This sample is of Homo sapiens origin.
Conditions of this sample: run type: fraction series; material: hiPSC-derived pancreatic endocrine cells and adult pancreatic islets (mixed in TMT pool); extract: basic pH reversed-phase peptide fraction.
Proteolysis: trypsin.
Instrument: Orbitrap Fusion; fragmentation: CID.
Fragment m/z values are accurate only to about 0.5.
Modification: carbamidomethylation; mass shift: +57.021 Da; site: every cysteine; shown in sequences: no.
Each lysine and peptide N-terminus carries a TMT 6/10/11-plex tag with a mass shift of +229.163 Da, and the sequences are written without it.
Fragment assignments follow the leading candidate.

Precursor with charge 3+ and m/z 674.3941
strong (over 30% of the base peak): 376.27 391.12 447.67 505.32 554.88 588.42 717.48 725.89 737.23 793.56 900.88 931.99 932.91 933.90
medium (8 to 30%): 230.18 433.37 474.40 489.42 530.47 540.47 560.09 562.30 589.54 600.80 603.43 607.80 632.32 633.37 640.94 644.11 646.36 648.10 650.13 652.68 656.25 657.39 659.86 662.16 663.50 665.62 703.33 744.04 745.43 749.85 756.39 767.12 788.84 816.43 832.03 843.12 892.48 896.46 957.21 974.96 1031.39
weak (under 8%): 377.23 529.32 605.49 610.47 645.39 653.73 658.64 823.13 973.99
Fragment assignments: 717.48 [b10 2+], 588.42 [y3], 376.27 [y1], 603.43 [b8 2+], 832.03 [y12 2+], 767.12 [b11 2+], 659.86 [b9 2+], 489.42 [y2], 589.54 [y3 M+1], 816.43 [y5], 703.33 [y4], 474.40 [b6 2+], 823.13 [y12-H2O 2+], 377.23 [y1 M+1]
What it could be: {"ETLAFREELDVLK": "high"}
Modifications: only the fixed ones
Elemental formula: C86[13C]8H155N19[15N]2O27
Explained intensity: 27%
Bond coverage: 7 of 12
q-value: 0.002
From protein: Trafficking protein particle complex subunit 6A (TRAPPC6A, O75865)
Organism: Homo sapiens
Observed mass: 2020.160 Da